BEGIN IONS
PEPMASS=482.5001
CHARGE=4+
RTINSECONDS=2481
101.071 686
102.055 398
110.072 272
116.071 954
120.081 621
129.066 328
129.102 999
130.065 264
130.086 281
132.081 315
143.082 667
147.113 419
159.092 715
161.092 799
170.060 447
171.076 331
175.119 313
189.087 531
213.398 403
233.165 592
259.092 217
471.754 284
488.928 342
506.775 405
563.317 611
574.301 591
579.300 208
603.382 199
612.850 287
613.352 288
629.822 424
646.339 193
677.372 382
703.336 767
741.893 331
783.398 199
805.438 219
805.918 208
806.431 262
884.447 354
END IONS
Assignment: STQGAEEVLKTHEEQLK
Probability correct: 99%
Other candidates: none
Calculated mass: 1925.9694 Da
Mass error: +1.0 ppm
Source protein: Plectin (Plec, Q9QXS1)
Organism: Mus musculus
Ion assignments:
101.07 → immonium Q
102.06 → immonium E
110.07 → immonium H
129.10 → y1-H2O
130.09 → y1-NH3
147.11 → y1
161.09 → a2
171.08 → b2-H2O
189.09 → b2
506.78 → y8 2+
563.32 → y9 2+
612.85 → y10 2+
613.35 → y10 2+ M+1
646.34 → y5
677.37 → y11 2+
741.89 → y12 2+
783.40 → y6
805.92 → y14 2+
884.45 → y7

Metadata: The sample originates from Mus musculus. Sample details: strain: mHippoE-2; material: hippocampal cell line lysate; extract: RNA pulldown, streptavidin-agarose, biotin elution. Digest: trypsin. MS instrument: Q Exactive HF.